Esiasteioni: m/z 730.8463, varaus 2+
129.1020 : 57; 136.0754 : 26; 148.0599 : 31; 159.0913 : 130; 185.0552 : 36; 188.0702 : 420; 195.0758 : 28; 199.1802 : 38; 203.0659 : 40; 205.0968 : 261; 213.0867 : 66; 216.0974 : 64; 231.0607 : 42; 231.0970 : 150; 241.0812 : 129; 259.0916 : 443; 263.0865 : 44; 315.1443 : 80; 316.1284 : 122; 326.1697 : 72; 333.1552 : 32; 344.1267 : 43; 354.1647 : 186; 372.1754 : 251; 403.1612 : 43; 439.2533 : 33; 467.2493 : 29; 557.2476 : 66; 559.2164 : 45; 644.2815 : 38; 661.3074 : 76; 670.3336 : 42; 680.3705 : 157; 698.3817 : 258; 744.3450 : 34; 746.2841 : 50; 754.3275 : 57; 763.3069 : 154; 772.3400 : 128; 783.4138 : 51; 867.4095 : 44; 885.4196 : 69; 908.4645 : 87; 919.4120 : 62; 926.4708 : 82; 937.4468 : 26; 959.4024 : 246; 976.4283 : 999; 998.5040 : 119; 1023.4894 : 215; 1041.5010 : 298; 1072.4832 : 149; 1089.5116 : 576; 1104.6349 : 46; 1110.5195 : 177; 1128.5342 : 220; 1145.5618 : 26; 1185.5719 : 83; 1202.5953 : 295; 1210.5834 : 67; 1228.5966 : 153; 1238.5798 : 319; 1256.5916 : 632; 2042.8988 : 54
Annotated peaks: [(205.0968, "y1 +W"), (333.1552, "y2 +Q"), (763.3069, "y6"), (919.4120, "y7 +R"), (976.4283, "y8 +G"), (1089.5116, "y9 +L"), (1202.5953, "y10 +L"), (259.0916, "b2 +EE"), (372.1754, "b3 +L"), (698.3817, "b6 +LGR"), (926.4708, "b8 +PM"), (1041.5010, "b9 +D"), (1128.5342, "b10 +S"), (1256.5916, "b11 +Q"), (315.1443, "y2-H2O"), (316.1284, "y2-NH3"), (403.1612, "y3-NH3"), (746.2841, "y6-NH3"), (959.4024, "y8-NH3"), (1072.4832, "y9-NH3"), (1185.5719, "y10-NH3"), (241.0812, "b2-H2O"), (354.1647, "b3-H2O"), (467.2493, "b4-H2O"), (680.3705, "b6-H2O"), (908.4645, "b8-H2O"), (1023.4894, "b9-H2O"), (1110.5195, "b10-H2O"), (1238.5798, "b11-H2O"), (231.0970, "a2"), (1228.5966, "a11"), (185.0552, "internal DS-H2O"), (203.0659, "internal DS"), (216.0974, "internal SQ"), (344.1267, "internal PMD"), (559.2164, "internal PMDSQ"), (159.0913, "imm W")]
Hits:
  EELLGRPMDSQW [99%]
Formula: C63H97N17O21S
Precursor error: +1.0 ppm
Bond coverage: 9 of 11
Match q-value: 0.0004
Protein match: Signal transducer and activator of transcription 5B (STAT5B, P51692)
Protein positions: 770-781
Precursor neutral mass: 1459.678 Da

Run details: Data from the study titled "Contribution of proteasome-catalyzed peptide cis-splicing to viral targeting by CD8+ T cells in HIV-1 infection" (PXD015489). Taxonomy: Homo sapiens. Cells lysed, HLA-I complexes immunoprecipitated with W6/32, peptides acid-eluted, RP-HPLC fractionated (odd/even pools without beta2-microglobulin), label-free LC-MS/MS on Orbitrap Fusion Lumos with de novo sequencing. Undigested sample; no protease applied. Instrument of acquisition: Orbitrap Fusion Lumos.